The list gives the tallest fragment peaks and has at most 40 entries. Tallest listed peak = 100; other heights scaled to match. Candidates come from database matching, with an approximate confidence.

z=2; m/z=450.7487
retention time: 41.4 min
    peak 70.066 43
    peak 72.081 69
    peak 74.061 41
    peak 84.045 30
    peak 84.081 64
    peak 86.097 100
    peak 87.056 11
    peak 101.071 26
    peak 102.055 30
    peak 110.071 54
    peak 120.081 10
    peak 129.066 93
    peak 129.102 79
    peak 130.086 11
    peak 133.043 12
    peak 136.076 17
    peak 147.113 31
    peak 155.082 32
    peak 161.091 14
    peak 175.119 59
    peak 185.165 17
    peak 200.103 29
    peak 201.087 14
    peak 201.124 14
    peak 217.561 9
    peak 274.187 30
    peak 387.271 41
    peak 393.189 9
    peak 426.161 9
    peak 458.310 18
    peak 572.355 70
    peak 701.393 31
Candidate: AGAENALVR - 0.99
Modifications: none
Elemental formula: C37H65N13O13
Mass error: +0.4 ppm
Share of listed intensity explained: 59%
Labelled peaks:
- imm(V), 72.081
- imm(E-H2O), 84.045
- imm(L/I), 86.097
- imm(N), 87.056
- a2, 101.071
- imm(E), 102.055
- b2, 129.066
- y1, 175.119
- b3, 200.103
- internal AE, 201.087
- y2, 274.187
- y3, 387.271
- b5-NH3, 426.161
- y4, 458.310
- y5, 572.355
- y6, 701.393

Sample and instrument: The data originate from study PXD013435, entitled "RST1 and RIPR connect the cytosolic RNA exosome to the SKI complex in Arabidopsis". Origin (species): Arabidopsis thaliana. Sample details: strain: Col-0; material: flower buds. Proteins were proteolysed with trypsin. MS instrument: Q Exactive.